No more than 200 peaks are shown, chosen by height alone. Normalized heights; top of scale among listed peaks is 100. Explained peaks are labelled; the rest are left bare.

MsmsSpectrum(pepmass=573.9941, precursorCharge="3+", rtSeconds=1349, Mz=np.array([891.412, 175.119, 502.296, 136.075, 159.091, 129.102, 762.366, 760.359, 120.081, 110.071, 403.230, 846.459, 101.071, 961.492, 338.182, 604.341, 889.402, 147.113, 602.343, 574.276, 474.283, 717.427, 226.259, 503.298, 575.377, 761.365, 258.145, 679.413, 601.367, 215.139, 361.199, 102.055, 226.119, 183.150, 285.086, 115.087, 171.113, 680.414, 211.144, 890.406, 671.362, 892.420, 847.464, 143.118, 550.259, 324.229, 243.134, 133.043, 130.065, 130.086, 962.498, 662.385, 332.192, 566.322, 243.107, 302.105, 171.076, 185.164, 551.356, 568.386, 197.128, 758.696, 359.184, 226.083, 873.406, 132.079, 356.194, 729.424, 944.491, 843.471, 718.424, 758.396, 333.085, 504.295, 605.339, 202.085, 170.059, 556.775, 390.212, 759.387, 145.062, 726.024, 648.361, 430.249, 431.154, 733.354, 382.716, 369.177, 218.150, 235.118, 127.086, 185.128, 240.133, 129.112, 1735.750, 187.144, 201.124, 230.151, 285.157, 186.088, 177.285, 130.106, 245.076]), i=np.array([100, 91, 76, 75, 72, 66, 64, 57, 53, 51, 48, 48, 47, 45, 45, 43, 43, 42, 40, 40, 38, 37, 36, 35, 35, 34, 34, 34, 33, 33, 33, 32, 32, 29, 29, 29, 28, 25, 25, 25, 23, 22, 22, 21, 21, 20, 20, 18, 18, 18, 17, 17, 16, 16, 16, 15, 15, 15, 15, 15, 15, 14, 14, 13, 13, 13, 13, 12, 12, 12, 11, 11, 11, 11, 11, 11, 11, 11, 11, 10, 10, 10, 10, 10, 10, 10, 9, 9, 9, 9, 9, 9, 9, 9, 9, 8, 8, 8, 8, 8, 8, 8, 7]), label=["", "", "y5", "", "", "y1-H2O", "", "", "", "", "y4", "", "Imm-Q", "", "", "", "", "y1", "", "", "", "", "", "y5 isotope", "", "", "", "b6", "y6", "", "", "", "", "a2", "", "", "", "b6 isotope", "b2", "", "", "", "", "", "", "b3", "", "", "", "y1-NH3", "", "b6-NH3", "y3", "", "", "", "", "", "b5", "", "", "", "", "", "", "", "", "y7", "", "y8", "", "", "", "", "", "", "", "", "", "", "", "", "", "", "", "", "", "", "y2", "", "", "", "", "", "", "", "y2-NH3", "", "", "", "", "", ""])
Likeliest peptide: LPILNQPTNQVVANAK, probability 0.99
Elemental formula: C76H130N22O23
Share of listed intensity explained: 23%
Bond coverage: 12 of 15
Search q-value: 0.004
Measured neutral mass: 1718.960 Da
Stretches of unproven order: L1-P2, L4-N5, P7-T8

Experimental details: Proteins were subjected to digestion with trypsin. These spectra were measured on Orbitrap Exploris 480.